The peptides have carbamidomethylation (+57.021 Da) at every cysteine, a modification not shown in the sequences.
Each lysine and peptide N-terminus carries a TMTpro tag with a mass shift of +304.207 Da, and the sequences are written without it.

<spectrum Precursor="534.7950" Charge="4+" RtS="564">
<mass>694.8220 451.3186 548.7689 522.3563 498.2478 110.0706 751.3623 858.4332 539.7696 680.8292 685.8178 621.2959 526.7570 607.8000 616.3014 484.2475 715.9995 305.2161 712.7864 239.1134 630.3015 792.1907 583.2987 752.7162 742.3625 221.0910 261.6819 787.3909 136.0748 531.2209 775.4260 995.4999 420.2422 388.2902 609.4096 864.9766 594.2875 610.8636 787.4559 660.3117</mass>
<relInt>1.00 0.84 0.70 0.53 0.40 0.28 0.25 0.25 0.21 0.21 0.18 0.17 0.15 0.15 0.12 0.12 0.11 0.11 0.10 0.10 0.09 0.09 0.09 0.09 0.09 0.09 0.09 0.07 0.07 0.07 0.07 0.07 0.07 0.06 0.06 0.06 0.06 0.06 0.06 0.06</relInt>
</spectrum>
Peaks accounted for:
110.0706  immonium H
136.0748  immonium Y
239.1134  internal HT
261.6819  y2^2
305.2161  tag ion
420.2422  b1
451.3186  y1
498.2478  b6^2
522.3563  y2
531.2209  internal HTYE
539.7696  b7-18^2
548.7689  b7^2
583.2987  b2
621.2959  b8-18^2
630.3015  b8^2
685.8178  b9-18^2
694.8220  b9^2
742.3625  b10-18^2
751.3623  b10^2
787.3909  b4
858.4332  b5
995.4999  b6
Potential peptides: {"DYFGAHTYELLAK": 0.99}
PTMs: only the fixed ones
Molecular formula: C88[13C]14H152N18[15N]4O27
Calculated monoisotopic mass: 2135.1548 Da
Error: -1.8 ppm
Share of listed intensity explained: 77%
Bonds covered: 11 of 12
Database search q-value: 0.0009
Protein: 6-phosphogluconate dehydrogenase, decarboxylating (PGD, P52209)
Residues: 448-460
Measured neutral mass: 2135.151 Da
Order not fixed by the main ion series: F3-G4

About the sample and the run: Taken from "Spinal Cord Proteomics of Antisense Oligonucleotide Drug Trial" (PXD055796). The material is from Homo sapiens. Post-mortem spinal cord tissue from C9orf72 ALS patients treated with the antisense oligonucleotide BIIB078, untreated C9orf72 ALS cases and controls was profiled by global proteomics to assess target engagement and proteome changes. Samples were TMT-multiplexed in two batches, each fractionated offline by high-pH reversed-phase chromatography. Sample details: run type: fraction series; material: spinal cord tissue; extract: high-pH reversed-phase peptide fraction; fraction: 05. Enzyme used for proteolysis: trypsin. Instrument: Orbitrap Astral (fragmentation by HCD).